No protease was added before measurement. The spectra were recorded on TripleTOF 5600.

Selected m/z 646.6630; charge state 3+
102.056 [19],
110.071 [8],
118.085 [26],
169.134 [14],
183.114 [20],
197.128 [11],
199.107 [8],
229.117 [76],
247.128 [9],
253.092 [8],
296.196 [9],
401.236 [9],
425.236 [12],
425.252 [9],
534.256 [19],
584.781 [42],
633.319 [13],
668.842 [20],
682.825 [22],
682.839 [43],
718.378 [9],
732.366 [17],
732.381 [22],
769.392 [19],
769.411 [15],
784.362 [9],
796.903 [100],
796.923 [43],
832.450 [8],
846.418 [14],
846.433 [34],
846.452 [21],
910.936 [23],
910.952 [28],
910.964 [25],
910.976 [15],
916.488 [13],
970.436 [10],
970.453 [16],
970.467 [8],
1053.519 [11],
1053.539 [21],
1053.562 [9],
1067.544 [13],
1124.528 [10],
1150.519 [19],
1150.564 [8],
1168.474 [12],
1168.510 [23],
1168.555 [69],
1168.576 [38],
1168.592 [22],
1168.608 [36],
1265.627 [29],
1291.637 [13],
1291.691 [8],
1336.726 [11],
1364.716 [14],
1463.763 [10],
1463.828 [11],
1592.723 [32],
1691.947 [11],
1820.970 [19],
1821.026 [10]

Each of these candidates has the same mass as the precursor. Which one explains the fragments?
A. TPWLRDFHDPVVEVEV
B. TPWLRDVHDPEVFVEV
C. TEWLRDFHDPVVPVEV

(A)

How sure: 99%
Assigned peaks: 796.903 = b13^2, 229.117 = y2-H2O, 1168.555 = b9, 682.839 = b11^2, 584.781 = b9^2, 846.433 = b14^2, 1592.723 = b13, 1265.627 = b10, 910.952 = b15^2, 118.085 = y1, 732.381 = b12^2, 769.392 = b6, 102.056 = imm. E, 1364.716 = b11, 169.134 = internal PV-CO, 633.319 = b10^2, 916.488 = b7, 425.236 = internal PVVE, 197.128 = internal PV, 1053.519 = b8, 1463.763 = b12, 296.196 = internal PVV, 247.128 = y2, 110.071 = imm. H, 1150.564 = b9-H2O, 199.107 = b2, 253.092 = internal HD